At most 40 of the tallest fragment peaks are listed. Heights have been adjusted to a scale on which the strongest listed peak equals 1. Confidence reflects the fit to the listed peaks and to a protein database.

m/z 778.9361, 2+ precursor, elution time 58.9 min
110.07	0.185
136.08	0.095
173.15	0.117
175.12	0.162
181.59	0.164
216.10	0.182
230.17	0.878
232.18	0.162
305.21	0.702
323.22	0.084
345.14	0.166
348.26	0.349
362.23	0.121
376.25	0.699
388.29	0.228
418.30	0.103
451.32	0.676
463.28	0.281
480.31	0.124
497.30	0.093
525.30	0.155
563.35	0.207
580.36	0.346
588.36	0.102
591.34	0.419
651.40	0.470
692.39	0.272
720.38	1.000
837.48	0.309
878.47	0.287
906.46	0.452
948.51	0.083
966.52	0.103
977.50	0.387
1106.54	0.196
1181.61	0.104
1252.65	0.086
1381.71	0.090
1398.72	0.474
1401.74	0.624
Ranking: {"(tmtpro)-ASQEWAEK(tmtpro)": "probable"}
Modified residues: a TMTpro tag on the N-terminus and a TMTpro tag on K8
Matched intensity: 66%
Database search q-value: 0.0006
Observed mass: 1555.858 Da
Explained peaks: b4 = 720.38, tag ion = 305.21, b1 = 376.25, y1 = 451.32, y3 = 651.40, b5 = 906.46, b3 = 591.34, b6 = 977.50, a1 = 348.26, y2 = 580.36, y4 = 837.48, a5 = 878.47, b2 = 463.28, a4 = 692.39, a3 = 563.35, b7 = 1106.54, internal-SQ = 216.10, internal-SQE = 345.14, y7 = 1181.61, y5 = 966.52, y5-H2O = 948.51

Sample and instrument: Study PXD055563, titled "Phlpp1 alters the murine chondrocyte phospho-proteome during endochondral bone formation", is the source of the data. Species sampled: Mus musculus. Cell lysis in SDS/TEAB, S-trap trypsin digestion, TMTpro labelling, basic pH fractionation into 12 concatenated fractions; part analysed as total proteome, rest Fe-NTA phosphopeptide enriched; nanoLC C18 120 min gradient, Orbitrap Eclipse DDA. Recorded for this sample: material: chondrocytes; extract: total protein (unenriched); fraction: 12. The protease here was trypsin.